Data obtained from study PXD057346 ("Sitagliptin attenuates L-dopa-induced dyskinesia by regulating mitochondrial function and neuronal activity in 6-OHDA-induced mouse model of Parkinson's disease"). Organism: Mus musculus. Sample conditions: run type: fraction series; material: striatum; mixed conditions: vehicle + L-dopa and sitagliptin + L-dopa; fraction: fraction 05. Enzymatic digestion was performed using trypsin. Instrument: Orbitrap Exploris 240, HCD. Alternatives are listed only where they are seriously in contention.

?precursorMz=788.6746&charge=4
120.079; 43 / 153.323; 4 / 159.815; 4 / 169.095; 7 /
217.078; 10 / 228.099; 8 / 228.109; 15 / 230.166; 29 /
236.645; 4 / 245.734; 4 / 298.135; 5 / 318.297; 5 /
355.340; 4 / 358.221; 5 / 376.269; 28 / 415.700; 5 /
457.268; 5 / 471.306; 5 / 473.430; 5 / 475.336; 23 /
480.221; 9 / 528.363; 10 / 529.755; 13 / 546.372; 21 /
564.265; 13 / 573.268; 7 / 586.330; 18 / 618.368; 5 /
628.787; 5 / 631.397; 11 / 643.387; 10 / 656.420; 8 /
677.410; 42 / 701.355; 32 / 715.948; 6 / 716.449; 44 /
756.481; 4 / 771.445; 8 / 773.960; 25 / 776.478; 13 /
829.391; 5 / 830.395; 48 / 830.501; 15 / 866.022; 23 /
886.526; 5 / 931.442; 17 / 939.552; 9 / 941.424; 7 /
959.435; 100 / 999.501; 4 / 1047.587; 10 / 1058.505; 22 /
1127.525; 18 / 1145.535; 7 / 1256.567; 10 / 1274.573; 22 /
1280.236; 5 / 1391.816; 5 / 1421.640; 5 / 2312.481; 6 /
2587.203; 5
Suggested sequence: [+229.1629]-QLDDEEVSEFALDGLK[+229.1629]QVMAVK[+229.1629], 99%
Calculated mass: 3150.7091 Da; Precursor error: -12.6 ppm; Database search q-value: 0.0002; Protein match: Stalled ribosome sensor GCN1 (Gcn1, E9PVA8); Position in protein: 2051-2072; Organism: Mus musculus; Measured neutral mass: 3150.669 Da; Order taken from the database: G14-L15, K16-Q17
Assigned peaks: 959.435 -> b6 | 830.395 -> b5 | 716.449 -> y9^2+ | 120.079 -> imm(F) | 677.410 -> y4 | 701.355 -> b4 | 230.166 -> whole tag | 376.269 -> y1 | 773.960 -> y10^2+ | 475.336 -> y2 | 866.022 -> y12^2+ | 1058.505 -> b7 | 1274.573 -> b9 | 546.372 -> y3 | 586.330 -> b3 | 1127.525 -> b8-H2O | 931.442 -> a6 | 830.501 -> y11^2+ | 776.478 -> y5 | 631.397 -> y7^2+ | 217.078 -> SE internal | 1047.587 -> y15^2+ | 1256.567 -> b9-H2O | 643.387 -> DGLK[+229.1629] internal | 528.363 -> y3-H2O | 939.552 -> y13^2+ | 656.420 -> GLK[+229.1629]Q internal | 1145.535 -> b8 | 941.424 -> b6-H2O | 1421.640 -> b10 | 358.221 -> b1 | 471.306 -> b2